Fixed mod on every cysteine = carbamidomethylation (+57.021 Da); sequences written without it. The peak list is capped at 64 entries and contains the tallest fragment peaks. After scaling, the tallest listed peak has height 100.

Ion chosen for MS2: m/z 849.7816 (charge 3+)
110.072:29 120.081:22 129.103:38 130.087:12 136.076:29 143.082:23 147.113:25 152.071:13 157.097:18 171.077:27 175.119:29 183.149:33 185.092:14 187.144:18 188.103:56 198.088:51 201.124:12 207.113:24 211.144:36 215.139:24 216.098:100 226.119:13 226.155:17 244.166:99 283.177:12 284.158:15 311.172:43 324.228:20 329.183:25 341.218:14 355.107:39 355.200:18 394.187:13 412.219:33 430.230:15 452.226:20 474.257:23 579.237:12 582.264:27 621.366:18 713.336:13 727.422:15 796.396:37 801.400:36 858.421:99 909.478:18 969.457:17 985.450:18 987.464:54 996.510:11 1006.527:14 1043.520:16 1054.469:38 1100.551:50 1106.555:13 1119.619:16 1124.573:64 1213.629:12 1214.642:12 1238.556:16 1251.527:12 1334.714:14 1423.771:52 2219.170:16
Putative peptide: NTITISTGHAQPLLLEGPTETEPK [firm, 99%]
Theoretical neutral mass: 2546.3228 Da
Backbone bonds with an ion: 13 of 23
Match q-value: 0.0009
Neutral mass: 2546.323 Da
Peak annotations: 147.113 y1 +K | 244.166 y2 +P | 474.257 y4 +TE | 801.400 y7 +PTE | 858.421 y8 +G | 987.464 y9 +E | 1100.551 y10 +L | 1213.629 y11 +L | 1423.771 y13 +PL | 2219.170 y21 | 216.098 b2 +NT | 329.183 b3 +I | 430.230 b4 +T | 996.510 b10 | 1124.573 b11 +Q | 1334.714 b13 +PL | 129.103 y1-H2O | 130.087 y1-NH3 | 226.155 y2-H2O | 355.200 y3-H2O | 969.457 y9-H2O | 198.088 b2-H2O | 311.172 b3-H2O | 412.219 b4-H2O | 1106.555 b11-H2O | 188.103 a2 | 183.149 internal-PL-CO | 187.144 internal-TI-CO | 201.124 internal-IS | 211.144 internal-PL | 215.139 internal-TI | 226.119 internal-QP | 324.228 internal-PLL | 394.187 internal-GHAQ | 110.072 H immonium | 1214.642 y11 isotope

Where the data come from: Species in the dataset: Spodoptera frugiperda and Trichoplusia ni. Sample conditions: strain: Sf21; material: cells; extract: tryptic peptides, high pH reversed-phase prefractionated; method: MaxQuant Andromeda peak list, HCD FTMS. Digestion enzyme: trypsin. Where isotope peaks gave a fragment's charge, it was converted to its singly charged m/z.